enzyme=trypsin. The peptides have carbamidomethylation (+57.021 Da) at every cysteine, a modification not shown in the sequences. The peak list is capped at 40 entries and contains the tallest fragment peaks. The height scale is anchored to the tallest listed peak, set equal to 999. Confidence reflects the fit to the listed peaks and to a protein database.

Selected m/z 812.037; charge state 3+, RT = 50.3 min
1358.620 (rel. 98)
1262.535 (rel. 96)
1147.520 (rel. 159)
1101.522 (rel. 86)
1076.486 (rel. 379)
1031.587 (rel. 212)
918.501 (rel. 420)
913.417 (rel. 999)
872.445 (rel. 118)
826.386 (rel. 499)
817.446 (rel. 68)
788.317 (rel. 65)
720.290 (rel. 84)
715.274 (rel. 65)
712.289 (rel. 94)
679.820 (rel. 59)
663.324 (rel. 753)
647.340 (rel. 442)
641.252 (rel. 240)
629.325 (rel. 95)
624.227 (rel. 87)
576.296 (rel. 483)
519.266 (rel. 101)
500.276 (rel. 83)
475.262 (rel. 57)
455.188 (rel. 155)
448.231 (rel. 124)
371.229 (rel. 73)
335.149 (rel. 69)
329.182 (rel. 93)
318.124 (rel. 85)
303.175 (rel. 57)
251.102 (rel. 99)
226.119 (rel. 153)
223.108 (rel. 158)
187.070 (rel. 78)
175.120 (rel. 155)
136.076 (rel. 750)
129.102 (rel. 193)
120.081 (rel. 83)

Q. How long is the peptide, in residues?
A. Number of residues: 21.

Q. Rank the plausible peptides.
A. KLEEFPQNDADAYSYSGALCR (confidence 99%)

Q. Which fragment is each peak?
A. 175.120 = y1 +R | 335.149 = y2 +C | 448.231 = y3 +L | 519.266 = y4 +A | 576.296 = y5 +G | 663.324 = y6 +S | 826.386 = y7 +Y | 913.417 = y8 +S | 1076.486 = y9 +Y | 1147.520 = y10 +A | 1262.535 = y11 +D | 371.229 = b3 +KLE | 500.276 = b4 +E | 647.340 = b5 +F | 872.445 = b7 +PQ | 1101.522 = b9 +ND | 1358.620 = b12 +ADA | 679.820 = b12^2 | 318.124 = y2-NH3 | 629.325 = b5-H2O | 187.070 = int. DA | 223.108 = int. YS-CO | 226.119 = int. PQ | 251.102 = int. YS | 329.182 = int. SGAL | 455.188 = int. PQND | 641.252 = int. PQNDAD | 120.081 = Imm-F | 136.076 = Imm-Y

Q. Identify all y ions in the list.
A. y1, y2, y3, y4, y5, y6, y7, y8, y9, y10 and y11.

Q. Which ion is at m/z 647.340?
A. The annotation at m/z 647.340 is b5, which stands for the first 5 residues (KLEEF), charge 1+.

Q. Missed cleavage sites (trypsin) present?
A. Missed after K1; count 1.